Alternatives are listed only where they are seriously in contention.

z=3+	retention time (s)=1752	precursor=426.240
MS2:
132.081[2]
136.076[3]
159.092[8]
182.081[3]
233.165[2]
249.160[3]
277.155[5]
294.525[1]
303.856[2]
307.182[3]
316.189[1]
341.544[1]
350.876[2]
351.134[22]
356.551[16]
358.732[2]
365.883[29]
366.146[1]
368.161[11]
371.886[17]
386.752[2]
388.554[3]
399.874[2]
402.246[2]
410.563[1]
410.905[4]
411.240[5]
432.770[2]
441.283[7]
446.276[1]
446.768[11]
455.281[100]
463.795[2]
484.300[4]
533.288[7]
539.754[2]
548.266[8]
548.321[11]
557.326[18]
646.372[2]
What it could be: {"RRKAFLHWY": "high, 90%"}
PTMs: none | Chemical formula: C62H89N19O11 | Calculated monoisotopic mass: 1275.6989 Da | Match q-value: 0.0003 | Observed mass: 1275.698 Da | Residues whose order the peaks leave open: R1-L6
Marked peaks: 455.281 b7++; 548.321 b8++; 446.768 b7-NH3++; 368.161 y2; 159.092 imm W; 136.076 imm Y; 182.081 y1; 386.752 b6++; 446.276 b7-H2O++

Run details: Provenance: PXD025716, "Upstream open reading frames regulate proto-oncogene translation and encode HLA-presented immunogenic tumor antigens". Derived from Homo sapiens. Sample details: material: CD34-enriched hematopoietic progenitor cells from mobilized blood; clinical group: benign (no hematological malignancy); extract: HLA class I peptides (W6/32 immunoaffinity); method: nano-LC-MS/MS, Orbitrap Fusion Lumos, CID, positive. Enzyme field: none; sample not digested. These are CID spectra.